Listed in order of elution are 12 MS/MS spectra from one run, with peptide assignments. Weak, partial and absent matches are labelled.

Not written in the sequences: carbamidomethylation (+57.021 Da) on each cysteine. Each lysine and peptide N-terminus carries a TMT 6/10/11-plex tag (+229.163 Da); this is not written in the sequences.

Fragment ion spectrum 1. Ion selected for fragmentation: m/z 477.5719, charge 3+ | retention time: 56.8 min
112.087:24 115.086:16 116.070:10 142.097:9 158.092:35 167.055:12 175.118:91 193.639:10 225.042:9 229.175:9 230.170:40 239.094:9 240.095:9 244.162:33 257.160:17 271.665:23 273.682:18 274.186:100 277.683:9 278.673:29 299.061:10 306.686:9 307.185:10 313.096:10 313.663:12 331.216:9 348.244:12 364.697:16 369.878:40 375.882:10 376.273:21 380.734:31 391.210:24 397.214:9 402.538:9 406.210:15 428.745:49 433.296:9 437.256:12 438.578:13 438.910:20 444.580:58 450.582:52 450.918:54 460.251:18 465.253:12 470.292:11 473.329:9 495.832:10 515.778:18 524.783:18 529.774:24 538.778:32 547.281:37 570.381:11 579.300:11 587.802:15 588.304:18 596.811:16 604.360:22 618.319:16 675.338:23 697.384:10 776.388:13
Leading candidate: TRS[+79.9663]TGASGEVR as its M+1 isotope (prob. 98%)
Marked peaks:
| m/z | ion |
|---|---|
| 112.087 | imm R-NH3 |
| 158.092 | y1-NH3 |
| 175.118 | y1 |
| 230.170 | whole tag |
| 244.162 | b2 2+ |
| 257.160 | y2-NH3 |
| 274.186 | y2 |
| 278.673 | b3-H3PO4 2+ |
| 331.216 | b1 |
| 444.580 | parent-H3PO4 3+ |
| 460.251 | y4 |
| 465.253 | b8-H3PO4 2+ |
| 470.292 | b2-NH3 |
| 529.774 | b9-H3PO4 2+ |
| 547.281 | y5 |
| 618.319 | y6 |
| 675.338 | y7 |
| 776.388 | y8 |

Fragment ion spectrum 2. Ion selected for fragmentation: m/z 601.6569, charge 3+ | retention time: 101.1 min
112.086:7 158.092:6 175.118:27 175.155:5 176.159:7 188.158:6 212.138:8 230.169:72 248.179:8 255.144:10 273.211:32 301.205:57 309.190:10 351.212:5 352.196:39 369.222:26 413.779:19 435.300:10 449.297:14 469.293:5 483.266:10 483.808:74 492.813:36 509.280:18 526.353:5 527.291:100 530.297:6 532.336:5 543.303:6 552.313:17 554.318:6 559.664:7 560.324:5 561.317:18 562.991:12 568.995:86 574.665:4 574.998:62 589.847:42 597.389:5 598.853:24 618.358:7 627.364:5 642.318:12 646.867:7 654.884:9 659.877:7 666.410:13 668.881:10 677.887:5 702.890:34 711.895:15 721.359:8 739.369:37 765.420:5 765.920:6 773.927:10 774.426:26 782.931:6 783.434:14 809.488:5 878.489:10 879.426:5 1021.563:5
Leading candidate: APAKASPN[+0.9840]GT[+79.9663]PPR (prob. 80%)
Marked peaks:
| m/z | ion |
|---|---|
| 112.086 | imm R-NH3 |
| 158.092 | y1-NH3 |
| 175.118 | y1 |
| 230.169 | whole tag |
| 255.144 | y2-NH3 |
| 273.211 | a1 |
| 301.205 | b1 |
| 351.212 | y3-H2O |
| 352.196 | y3-NH3 |
| 369.222 | y3 |
| 413.779 | b4 2+ |
| 449.297 | b5 2+ |
| 469.293 | b3 |
| 483.808 | b6-H2O 2+ |
| 492.813 | b6 2+ |
| 509.280 | y5-H3PO4 |
| 526.353 | internal-PAK |
| 532.336 | b7-H2O 2+ |
| 568.995 | parent-H3PO4 3+ |
| 589.847 | b8-H2O 2+ |
| 597.389 | internal-PAKA |
| 598.853 | b8 2+ |
| 618.358 | b9-H2O 2+ |
| 627.364 | b9 2+ |
| 668.881 | b10-H3PO4 2+ |
| 702.890 | y12-H3PO4 2+ |
| 721.359 | y7-H3PO4 |
| 879.426 | y9-H3PO4 |

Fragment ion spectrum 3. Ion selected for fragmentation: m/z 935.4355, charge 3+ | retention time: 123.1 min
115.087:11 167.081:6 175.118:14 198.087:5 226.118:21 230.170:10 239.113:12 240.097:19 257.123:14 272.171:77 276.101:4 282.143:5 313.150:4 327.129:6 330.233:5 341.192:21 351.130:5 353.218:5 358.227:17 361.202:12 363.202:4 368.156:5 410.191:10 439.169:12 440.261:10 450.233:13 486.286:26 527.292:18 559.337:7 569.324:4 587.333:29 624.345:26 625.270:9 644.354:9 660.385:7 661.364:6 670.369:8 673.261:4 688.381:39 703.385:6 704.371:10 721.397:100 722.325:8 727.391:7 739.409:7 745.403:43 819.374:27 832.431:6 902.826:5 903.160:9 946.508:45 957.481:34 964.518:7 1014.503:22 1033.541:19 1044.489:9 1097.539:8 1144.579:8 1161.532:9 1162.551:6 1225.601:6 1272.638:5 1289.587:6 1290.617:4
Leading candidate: QQTTGPN[+0.9840]GM[+15.9949]QQQQSPQPPSVS[+79.9663]PR (prob. 90%)
Marked peaks:
| m/z | ion |
|---|---|
| 175.118 | y1 |
| 226.118 | internal-PQ |
| 230.170 | whole tag |
| 257.123 | internal-QQ |
| 272.171 | y2 |
| 276.101 | internal-M[+15.9949]Q |
| 282.143 | internal-PPS |
| 313.150 | internal-QSP |
| 327.129 | internal-GPN[+0.9840]G |
| 330.233 | a1 |
| 341.192 | y3-H3PO4 |
| 358.227 | b1 |
| 361.202 | y7-H3PO4 2+ |
| 410.191 | y7 2+ |
| 439.169 | y3 |
| 440.261 | y4-H3PO4 |
| 486.286 | b2 |
| 527.292 | y5-H3PO4 |
| 559.337 | a3 |
| 569.324 | b3-H2O |
| 587.333 | b3 |
| 624.345 | y6-H3PO4 |
| 625.270 | y5 |
| 660.385 | a4 |
| 670.369 | b4-H2O |
| 673.261 | internal-PN[+0.9840]GM[+15.9949]QQ |
| 688.381 | b4 |
| 721.397 | y7-H3PO4 |
| 722.325 | y6 |
| 727.391 | b5-H2O |
| 745.403 | b5 |
| 819.374 | y7 |
| 946.508 | y9-H3PO4 |
| 957.481 | b7 |
| 1014.503 | b8 |
| 1033.541 | y10-H3PO4 |
| 1044.489 | y9 |
| 1097.539 | b9-CH4SO |
| 1161.532 | b9 |
| 1225.601 | b10-CH4SO |
| 1289.587 | b10 |

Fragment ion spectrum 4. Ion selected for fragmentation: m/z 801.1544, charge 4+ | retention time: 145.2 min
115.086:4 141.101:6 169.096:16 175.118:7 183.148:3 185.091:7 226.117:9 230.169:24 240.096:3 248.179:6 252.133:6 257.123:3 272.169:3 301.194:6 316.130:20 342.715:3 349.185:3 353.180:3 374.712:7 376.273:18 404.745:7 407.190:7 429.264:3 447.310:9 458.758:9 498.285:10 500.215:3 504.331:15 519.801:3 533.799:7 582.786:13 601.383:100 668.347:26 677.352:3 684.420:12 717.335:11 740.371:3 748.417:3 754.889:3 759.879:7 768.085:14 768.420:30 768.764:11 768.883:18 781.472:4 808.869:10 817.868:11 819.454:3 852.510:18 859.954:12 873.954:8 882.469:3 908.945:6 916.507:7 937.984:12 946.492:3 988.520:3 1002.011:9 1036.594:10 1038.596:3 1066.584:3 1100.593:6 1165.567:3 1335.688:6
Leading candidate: AQS[+79.9663]INRGQPGDGSGPLQQPSPAM[+15.9949]PGAK as its M+1 isotope (prob. 99%)
Marked peaks:
| m/z | ion |
|---|---|
| 141.101 | internal-PA-CO |
| 169.096 | internal-PA |
| 185.091 | internal-PS |
| 226.117 | internal-QP |
| 230.169 | whole tag |
| 257.123 | internal-QQ |
| 301.194 | y4 2+ |
| 316.130 | internal-PAM[+15.9949] |
| 342.715 | y5-CH4SO 2+ |
| 353.180 | internal-PSPA |
| 374.712 | y5 2+ |
| 376.273 | y1 |
| 429.264 | b2 |
| 447.310 | y2 |
| 458.758 | y7 2+ |
| 498.285 | b3-H3PO4 |
| 500.215 | internal-PSPAM[+15.9949] |
| 504.331 | y3 |
| 533.799 | b8-H3PO4 2+ |
| 582.786 | b8 2+ |
| 601.383 | y4 |
| 668.347 | b11-H3PO4 2+ |
| 684.420 | y5-CH4SO |
| 717.335 | b11 2+ |
| 740.371 | b13-H3PO4 2+ |
| 748.417 | y5 |
| 768.883 | b14-H3PO4 2+ |
| 808.869 | b14-H2O 2+ |
| 817.868 | b14 2+ |
| 819.454 | y6 |
| 852.510 | y7-CH4SO |
| 873.954 | b16-H3PO4 2+ |
| 916.507 | y7 |
| 937.984 | b17-H3PO4 2+ |
| 1002.011 | b18-H3PO4 2+ |
| 1036.594 | y9-CH4SO |
| 1066.584 | b8-H3PO4 |
| 1100.593 | y9 |
| 1335.688 | b11-H3PO4 |

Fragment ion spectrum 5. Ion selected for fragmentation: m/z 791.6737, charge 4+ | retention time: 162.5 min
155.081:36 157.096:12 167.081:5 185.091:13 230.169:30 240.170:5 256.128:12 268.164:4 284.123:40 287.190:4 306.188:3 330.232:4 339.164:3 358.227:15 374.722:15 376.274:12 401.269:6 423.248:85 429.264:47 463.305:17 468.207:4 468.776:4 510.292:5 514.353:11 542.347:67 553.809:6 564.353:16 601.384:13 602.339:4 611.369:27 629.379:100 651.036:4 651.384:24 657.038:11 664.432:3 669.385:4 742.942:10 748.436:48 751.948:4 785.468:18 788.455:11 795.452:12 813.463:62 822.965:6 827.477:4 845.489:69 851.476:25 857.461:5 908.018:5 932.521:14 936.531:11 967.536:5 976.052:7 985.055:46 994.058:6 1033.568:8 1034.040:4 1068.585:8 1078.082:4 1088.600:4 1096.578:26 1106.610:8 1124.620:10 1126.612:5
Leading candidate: GAALSPSPGEPGLGS[+79.9663]GKQTSPPSTSK as its M+1 isotope (prob. 98%)
Marked peaks:
| m/z | ion |
|---|---|
| 155.081 | internal-PG |
| 157.096 | internal-SP-CO |
| 167.081 | internal-SP-H2O |
| 185.091 | internal-SP |
| 230.169 | whole tag |
| 268.164 | internal-PGL |
| 284.123 | internal-PGE |
| 287.190 | b1 |
| 330.232 | a2 |
| 339.164 | internal-PSPG |
| 358.227 | b2 |
| 374.722 | y5 2+ |
| 376.274 | y1 |
| 401.269 | a3 |
| 423.248 | y6 2+ |
| 429.264 | b3 |
| 463.305 | y2 |
| 468.207 | internal-PSPGE |
| 514.353 | a4 |
| 542.347 | b4 |
| 564.353 | y3 |
| 601.384 | a5 |
| 611.369 | b5-H2O |
| 629.379 | b5 |
| 651.384 | y4 |
| 748.436 | y5 |
| 785.468 | a7 |
| 788.455 | y11 2+ |
| 795.452 | b7-H2O |
| 813.463 | b7 |
| 822.965 | y12-H3PO4 2+ |
| 827.477 | y6-H2O |
| 845.489 | y6 |
| 851.476 | y13-H3PO4 2+ |
| 908.018 | y14-H3PO4 2+ |
| 932.521 | y7 |
| 936.531 | y15-H3PO4 2+ |
| 967.536 | b9 |
| 985.055 | y16-H3PO4 2+ |
| 1033.568 | y8 |
| 1034.040 | y16 2+ |
| 1068.585 | a10 |
| 1078.082 | y18-H3PO4 2+ |
| 1096.578 | b10 |
| 1126.612 | y19-H3PO4 2+ |

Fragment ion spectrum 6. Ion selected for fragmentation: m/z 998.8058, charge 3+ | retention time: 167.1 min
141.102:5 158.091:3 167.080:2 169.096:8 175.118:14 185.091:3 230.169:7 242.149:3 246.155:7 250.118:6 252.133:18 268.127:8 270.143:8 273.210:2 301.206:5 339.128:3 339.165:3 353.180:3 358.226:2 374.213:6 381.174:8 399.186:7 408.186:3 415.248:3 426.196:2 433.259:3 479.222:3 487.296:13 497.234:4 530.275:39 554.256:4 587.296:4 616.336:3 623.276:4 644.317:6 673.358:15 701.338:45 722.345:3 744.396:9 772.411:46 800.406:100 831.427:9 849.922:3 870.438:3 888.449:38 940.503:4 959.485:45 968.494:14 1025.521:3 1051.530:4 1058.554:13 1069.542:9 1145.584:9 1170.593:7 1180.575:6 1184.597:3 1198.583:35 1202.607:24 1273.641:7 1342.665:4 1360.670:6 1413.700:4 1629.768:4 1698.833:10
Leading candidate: AGGN[+0.9840]GGGVPAT[+79.9663]EPSTASAGSVAGSAGELQAR (prob. 90%)
Marked peaks:
| m/z | ion |
|---|---|
| 141.102 | internal-PA-CO |
| 158.091 | y1-NH3 |
| 167.080 | internal-PS-H2O |
| 169.096 | internal-PA |
| 175.118 | y1 |
| 185.091 | internal-PS |
| 230.169 | whole tag |
| 242.149 | internal-LQ |
| 246.155 | y2 |
| 273.210 | a1 |
| 301.206 | b1 |
| 358.226 | b2 |
| 374.213 | y3 |
| 415.248 | b3 |
| 487.296 | y4 |
| 530.275 | b4 |
| 587.296 | b5 |
| 616.336 | y5 |
| 644.317 | b6 |
| 673.358 | y6 |
| 701.338 | b7 |
| 744.396 | y7 |
| 772.411 | a8 |
| 800.406 | b8 |
| 831.427 | y8 |
| 849.922 | y19-H2O 2+ |
| 870.438 | y9-H2O |
| 888.449 | y9 |
| 940.503 | a10 |
| 959.485 | y10 |
| 968.494 | b10 |
| 1051.530 | b11-H3PO4 |
| 1058.554 | y11 |
| 1145.584 | y12 |
| 1180.575 | b12-H3PO4 |
| 1184.597 | y13-H2O |
| 1202.607 | y13 |
| 1273.641 | y14 |
| 1342.665 | y15-H2O |
| 1360.670 | y15 |
| 1413.700 | y16-H2O |
| 1698.833 | y19-H2O |

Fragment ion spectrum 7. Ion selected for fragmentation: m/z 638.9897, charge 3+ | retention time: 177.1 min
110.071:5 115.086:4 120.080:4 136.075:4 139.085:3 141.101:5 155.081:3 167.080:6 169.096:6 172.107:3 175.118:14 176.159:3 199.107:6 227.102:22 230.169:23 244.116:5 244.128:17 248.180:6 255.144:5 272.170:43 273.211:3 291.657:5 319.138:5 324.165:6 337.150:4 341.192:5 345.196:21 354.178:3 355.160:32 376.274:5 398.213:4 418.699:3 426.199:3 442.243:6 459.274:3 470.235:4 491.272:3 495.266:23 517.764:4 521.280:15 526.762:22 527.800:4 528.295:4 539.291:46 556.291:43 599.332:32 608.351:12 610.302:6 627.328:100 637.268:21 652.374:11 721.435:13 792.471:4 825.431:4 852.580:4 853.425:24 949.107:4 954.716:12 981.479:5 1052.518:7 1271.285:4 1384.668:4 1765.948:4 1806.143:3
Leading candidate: DPNAPEQALIPTS[+79.9663]PR (prob. 98%)
Marked peaks:
| m/z | ion |
|---|---|
| 141.101 | internal-AP-CO |
| 169.096 | internal-AP |
| 175.118 | y1 |
| 199.107 | internal-PT |
| 227.102 | internal-PE |
| 230.169 | whole tag |
| 255.144 | y2-NH3 |
| 272.170 | y2 |
| 319.138 | y5 2+ |
| 337.150 | internal-PEQ-H2O |
| 341.192 | y3-H3PO4 |
| 345.196 | b1 |
| 355.160 | internal-PEQ |
| 426.199 | internal-APEQ |
| 528.295 | a3 |
| 539.291 | y5-H3PO4 |
| 556.291 | b3 |
| 599.332 | a4 |
| 610.302 | b4-NH3 |
| 627.328 | b4 |
| 637.268 | y5 |
| 652.374 | y6-H3PO4 |
| 825.431 | a6 |
| 853.425 | b6 |
| 981.479 | b7 |
| 1052.518 | b8 |

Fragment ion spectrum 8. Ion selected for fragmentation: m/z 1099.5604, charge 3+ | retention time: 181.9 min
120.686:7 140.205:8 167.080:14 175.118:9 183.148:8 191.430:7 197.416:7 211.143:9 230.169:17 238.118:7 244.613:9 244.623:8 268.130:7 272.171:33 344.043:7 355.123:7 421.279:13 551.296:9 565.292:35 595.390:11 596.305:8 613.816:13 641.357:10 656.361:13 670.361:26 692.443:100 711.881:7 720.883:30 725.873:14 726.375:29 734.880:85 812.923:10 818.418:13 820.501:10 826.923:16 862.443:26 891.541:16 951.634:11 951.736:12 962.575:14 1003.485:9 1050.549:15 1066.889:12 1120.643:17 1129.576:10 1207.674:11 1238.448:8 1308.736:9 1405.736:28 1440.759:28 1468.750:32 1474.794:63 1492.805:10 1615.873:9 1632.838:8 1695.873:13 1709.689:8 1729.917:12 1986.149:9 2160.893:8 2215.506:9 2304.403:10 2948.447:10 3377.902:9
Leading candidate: QGSRPGSTEPLEPSAPS[+79.9663]TSSAAAQPPLLPR as its M+1 isotope (prob. 85%); alternatively QGSRPGSTEPLEPSAPST[+79.9663]SSAAAQPPLLPR as its M+1 isotope (prob. 10%)
Marked peaks (first sequence):
| m/z | ion |
|---|---|
| 175.118 | y1 |
| 183.148 | internal-PL-CO |
| 211.143 | internal-PL |
| 230.169 | whole tag |
| 272.171 | y2 |
| 421.279 | internal-PPLL |
| 565.292 | b9 2+ |
| 595.390 | y5 |
| 613.816 | b10 2+ |
| 641.357 | b4-NH3 |
| 670.361 | b11 2+ |
| 692.443 | y6 |
| 725.873 | b12-H2O 2+ |
| 726.375 | b12-NH3 2+ |
| 734.880 | b12 2+ |
| 818.418 | b14-NH3 2+ |
| 820.501 | y7 |
| 826.923 | b14 2+ |
| 862.443 | b15 2+ |
| 891.541 | y8 |
| 962.575 | y9 |
| 1120.643 | y11 |
| 1129.576 | b9 |
| 1207.674 | y12 |
| 1440.759 | a12 |
| 1468.750 | b12 |
| 1474.794 | y15-H3PO4 |
| 1729.917 | y18-H3PO4 |

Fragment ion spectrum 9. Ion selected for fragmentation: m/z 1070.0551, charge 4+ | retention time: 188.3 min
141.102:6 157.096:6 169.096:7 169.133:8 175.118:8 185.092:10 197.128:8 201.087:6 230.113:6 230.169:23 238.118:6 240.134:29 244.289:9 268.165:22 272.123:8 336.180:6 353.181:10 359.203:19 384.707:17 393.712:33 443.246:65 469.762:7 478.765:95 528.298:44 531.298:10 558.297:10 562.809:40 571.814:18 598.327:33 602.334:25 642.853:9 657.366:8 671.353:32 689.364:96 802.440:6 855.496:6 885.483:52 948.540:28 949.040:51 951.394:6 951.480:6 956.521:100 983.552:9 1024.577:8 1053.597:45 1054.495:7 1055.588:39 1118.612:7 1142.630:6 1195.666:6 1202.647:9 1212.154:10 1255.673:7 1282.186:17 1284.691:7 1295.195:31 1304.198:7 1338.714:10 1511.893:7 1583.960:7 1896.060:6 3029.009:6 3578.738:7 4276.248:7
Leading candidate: ATEASPVAVSAAAES[+79.9663]PSPASTTSPSEATKPTVVVAQPSR as its M+2 isotope (prob. 30%); alternatively ATEASPVAVSAAAESPS[+79.9663]PASTTSPSEATKPTVVVAQPSR as its M+2 isotope (prob. 25%); alternatively ATEASPVAVSAAAESPSPASTTS[+79.9663]PSEATKPTVVVAQPSR as its M+2 isotope (prob. 20%); alternatively ATEASPVAVSAAAESPSPAS[+79.9663]TTSPSEATKPTVVVAQPSR as its M+2 isotope (prob. 5%)
Marked peaks (first sequence):
| m/z | ion |
|---|---|
| 141.102 | internal-PA-CO |
| 157.096 | internal-SP-CO |
| 169.096 | internal-PA |
| 169.133 | internal-PV-CO |
| 175.118 | y1 |
| 185.092 | internal-SP |
| 197.128 | internal-PV |
| 201.087 | internal-EA |
| 230.113 | internal-SAA |
| 230.169 | whole tag |
| 268.165 | internal-PVA |
| 272.123 | internal-AAE |
| 353.181 | internal-PSPA |
| 359.203 | y3 |
| 531.298 | b3 |
| 558.297 | y5 |
| 602.334 | b4 |
| 657.366 | y6 |
| 671.353 | b5-H2O |
| 689.364 | b5 |
| 855.496 | y8 |
| 885.483 | b7 |
| 948.540 | y16 2+ |
| 949.040 | y16 2+ 13C |
| 956.521 | b8 |
| 983.552 | y17-NH3 2+ |
| 1053.597 | y10 |
| 1055.588 | b9 |
| 1142.630 | b10 |
| 1195.666 | b11-H2O |
| 1212.154 | y22-NH3 2+ |
| 1255.673 | y23-NH3 2+ |
| 1284.691 | b12 |
| 1304.198 | y24-NH3 2+ |
| 1511.893 | y12 |
| 1896.060 | y16 |

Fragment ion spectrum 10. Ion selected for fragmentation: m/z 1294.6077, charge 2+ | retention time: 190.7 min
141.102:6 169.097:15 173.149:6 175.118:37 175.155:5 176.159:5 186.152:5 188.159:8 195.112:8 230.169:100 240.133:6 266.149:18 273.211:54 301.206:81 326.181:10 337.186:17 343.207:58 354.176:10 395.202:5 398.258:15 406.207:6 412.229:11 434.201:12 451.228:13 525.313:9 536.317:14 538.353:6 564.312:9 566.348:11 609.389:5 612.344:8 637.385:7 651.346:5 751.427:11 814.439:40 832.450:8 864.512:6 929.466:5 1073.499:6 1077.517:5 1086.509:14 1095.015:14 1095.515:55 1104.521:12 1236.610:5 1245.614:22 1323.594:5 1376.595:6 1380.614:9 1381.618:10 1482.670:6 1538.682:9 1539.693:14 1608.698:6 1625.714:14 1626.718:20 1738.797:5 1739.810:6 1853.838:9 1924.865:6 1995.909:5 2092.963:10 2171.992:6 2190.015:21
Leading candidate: APPAANLSGTGSCFDTTSLS[+79.9663]PAR as its M+1 isotope (prob. 99%)
Marked peaks:
| m/z | ion |
|---|---|
| 141.102 | internal-PA-CO |
| 169.097 | internal-PA |
| 175.118 | y1 |
| 195.112 | internal-PP |
| 230.169 | whole tag |
| 240.133 | internal-PAA |
| 266.149 | internal-PPA |
| 273.211 | a1 |
| 301.206 | b1 |
| 326.181 | y3-NH3 |
| 337.186 | internal-PPAA |
| 343.207 | y3 |
| 354.176 | internal-PAAN |
| 398.258 | b2 |
| 412.229 | y4-H3PO4 |
| 451.228 | internal-PPAAN |
| 525.313 | y5-H3PO4 |
| 538.353 | a4 |
| 564.312 | internal-PPAANL |
| 566.348 | b4 |
| 609.389 | a5 |
| 612.344 | y6-H3PO4 |
| 637.385 | b5 |
| 751.427 | b6 |
| 814.439 | y8-H3PO4 |
| 864.512 | b7 |
| 929.466 | y9-H3PO4 |
| 1095.015 | y22-H3PO4 2+ |
| 1095.515 | y22-H3PO4 2+ 13C |
| 1323.594 | y12-H3PO4 |
| 1380.614 | y13-H3PO4 |
| 1381.618 | y13-H3PO4 13C |
| 1538.682 | y15-H3PO4 |
| 1539.693 | y15-H3PO4 13C |
| 1625.714 | y16-H3PO4 |
| 1626.718 | y16-H3PO4 13C |
| 1738.797 | y17-H3PO4 |
| 1739.810 | y17-H3PO4 13C |

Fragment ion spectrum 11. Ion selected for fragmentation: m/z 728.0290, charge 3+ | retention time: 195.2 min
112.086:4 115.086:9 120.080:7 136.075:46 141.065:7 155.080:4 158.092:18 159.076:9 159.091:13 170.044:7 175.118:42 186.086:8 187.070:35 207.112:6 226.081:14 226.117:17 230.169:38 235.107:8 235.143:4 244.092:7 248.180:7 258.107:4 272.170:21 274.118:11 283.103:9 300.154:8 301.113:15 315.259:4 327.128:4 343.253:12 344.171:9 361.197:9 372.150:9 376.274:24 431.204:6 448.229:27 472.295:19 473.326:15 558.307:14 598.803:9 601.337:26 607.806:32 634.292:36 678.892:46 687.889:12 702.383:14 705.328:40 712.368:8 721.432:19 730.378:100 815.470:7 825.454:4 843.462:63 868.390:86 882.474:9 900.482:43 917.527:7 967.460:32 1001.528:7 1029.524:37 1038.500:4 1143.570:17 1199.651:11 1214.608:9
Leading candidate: IEEELGENAVYAGESWR as its M+1 isotope (prob. 99%)
Marked peaks:
| m/z | ion |
|---|---|
| 112.086 | imm R-NH3 |
| 136.075 | imm Y |
| 158.092 | y1-NH3 |
| 159.076 | internal-GE-CO |
| 159.091 | imm W |
| 175.118 | y1 |
| 186.086 | internal-NA |
| 187.070 | internal-GE |
| 207.112 | internal-YA-CO |
| 226.081 | internal-EN-H2O |
| 230.169 | whole tag |
| 235.107 | internal-YA |
| 244.092 | internal-EN |
| 258.107 | internal-AGE |
| 274.118 | internal-SW |
| 283.103 | internal-GEN-H2O |
| 300.154 | internal-ELG |
| 301.113 | internal-GEN |
| 315.259 | a1 |
| 343.253 | b1 |
| 344.171 | y2-NH3 |
| 361.197 | y2 |
| 372.150 | internal-GENA |
| 431.204 | y3-NH3 |
| 448.229 | y3 |
| 472.295 | b2 |
| 601.337 | b3 |
| 634.292 | y5 |
| 702.383 | a4 |
| 705.328 | y6 |
| 712.368 | b4-H2O |
| 730.378 | b4 |
| 815.470 | a5 |
| 825.454 | b5-H2O |
| 843.462 | b5 |
| 868.390 | y7 |
| 882.474 | b6-H2O |
| 900.482 | b6 |
| 967.460 | y8 |
| 1001.528 | a7 |
| 1029.524 | b7 |
| 1038.500 | y9 |
| 1143.570 | b8 |
| 1214.608 | b9 |

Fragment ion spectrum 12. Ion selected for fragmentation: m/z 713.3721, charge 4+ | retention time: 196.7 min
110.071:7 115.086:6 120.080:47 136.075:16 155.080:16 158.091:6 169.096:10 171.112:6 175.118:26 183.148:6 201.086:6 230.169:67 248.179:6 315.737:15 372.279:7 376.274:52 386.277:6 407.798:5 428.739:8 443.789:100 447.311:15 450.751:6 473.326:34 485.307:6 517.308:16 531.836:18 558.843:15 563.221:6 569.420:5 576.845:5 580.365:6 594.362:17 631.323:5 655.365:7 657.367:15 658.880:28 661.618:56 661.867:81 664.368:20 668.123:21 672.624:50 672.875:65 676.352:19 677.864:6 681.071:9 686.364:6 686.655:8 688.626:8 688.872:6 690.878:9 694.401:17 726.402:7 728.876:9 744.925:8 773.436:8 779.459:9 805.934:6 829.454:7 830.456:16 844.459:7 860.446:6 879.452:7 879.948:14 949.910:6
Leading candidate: KALDM[+15.9949]FAEATGLEASQLRTS[+79.9663]R as its M+1 isotope (prob. 45%); alternatively KALDM[+15.9949]FAEATGLEASQLRT[+79.9663]SR as its M+1 isotope (prob. 25%); alternatively KALDM[+15.9949]FAEATGLEAS[+79.9663]QLRTSR as its M+1 isotope (prob. 15%)
Marked peaks (first sequence):
| m/z | ion |
|---|---|
| 120.080 | imm F |
| 158.091 | y1-NH3 |
| 175.118 | y1 |
| 230.169 | whole tag |
| 386.277 | b3 2+ |
| 443.789 | b4 2+ |
| 450.751 | y8-H3PO4 2+ |
| 517.308 | b5 2+ |
| 686.364 | y13-H3PO4 2+ |
| 688.626 | parent-H3PO4 4+ |
| 688.872 | parent-H3PO4 4+ 13C |
| 690.878 | b8 2+ |
| 726.402 | b9 2+ |
| 829.454 | y7-H3PO4 |
| 830.456 | y7-H3PO4 13C |

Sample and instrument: The sample was taken from Chlamydomonas reinhardtii. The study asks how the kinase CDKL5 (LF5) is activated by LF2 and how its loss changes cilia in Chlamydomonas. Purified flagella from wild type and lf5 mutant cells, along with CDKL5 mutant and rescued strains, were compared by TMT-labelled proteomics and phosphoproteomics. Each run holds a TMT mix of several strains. Conditions of this sample: method: TMT 6-plex, Q Exactive Plus. The peptides result from digestion with trypsin. Precursor fragmentation: HCD.